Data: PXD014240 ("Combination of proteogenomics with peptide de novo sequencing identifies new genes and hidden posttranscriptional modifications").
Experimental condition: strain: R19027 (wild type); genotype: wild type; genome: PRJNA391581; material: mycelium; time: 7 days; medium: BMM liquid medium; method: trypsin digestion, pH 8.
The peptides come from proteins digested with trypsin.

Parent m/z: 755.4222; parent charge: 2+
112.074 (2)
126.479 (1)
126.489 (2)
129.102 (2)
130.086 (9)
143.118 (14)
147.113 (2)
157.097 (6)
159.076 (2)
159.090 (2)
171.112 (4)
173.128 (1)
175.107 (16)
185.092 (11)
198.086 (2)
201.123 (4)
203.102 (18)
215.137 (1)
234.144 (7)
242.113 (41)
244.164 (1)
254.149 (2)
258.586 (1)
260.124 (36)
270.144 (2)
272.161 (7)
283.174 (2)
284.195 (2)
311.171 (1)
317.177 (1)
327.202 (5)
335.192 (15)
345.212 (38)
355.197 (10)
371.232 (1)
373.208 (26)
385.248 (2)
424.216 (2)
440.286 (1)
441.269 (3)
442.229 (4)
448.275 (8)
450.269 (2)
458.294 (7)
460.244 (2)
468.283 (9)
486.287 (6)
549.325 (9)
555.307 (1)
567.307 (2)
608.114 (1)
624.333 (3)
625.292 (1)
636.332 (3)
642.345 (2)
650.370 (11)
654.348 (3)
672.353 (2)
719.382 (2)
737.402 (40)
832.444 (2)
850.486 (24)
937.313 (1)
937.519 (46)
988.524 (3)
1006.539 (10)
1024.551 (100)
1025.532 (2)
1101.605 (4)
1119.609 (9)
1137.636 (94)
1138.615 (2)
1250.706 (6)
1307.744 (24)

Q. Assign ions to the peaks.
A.
129.102,y1-H2O
130.086,y1-NH3
143.118,int. GI-CO
147.113,y1
159.076,int. TG
171.112,int. GI
173.128,int. LS-CO
175.107,a2
185.092,b2-H2O
201.123,int. LS
203.102,b2
215.137,int. TL
234.144,y2
242.113,b3-H2O
254.149,int. TGI-H2O
260.124,b3
272.161,int. TGI
284.195,int. GIL
317.177,y3-H2O
335.192,y3
345.212,a4
355.197,b4-H2O
373.208,b4
448.275,y4
458.294,a5
468.283,b5-H2O
486.287,b5
549.325,y5
555.307,b6-H2O
642.345,b7-H2O
650.370,y6
737.402,y7
850.486,y8
937.519,y9
1006.539,y10-H2O
1024.551,y10
1137.636,y11
1307.744,y13

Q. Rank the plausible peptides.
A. TTGILSSISTTLTSK
Certainty: 99%
Other possibilities: -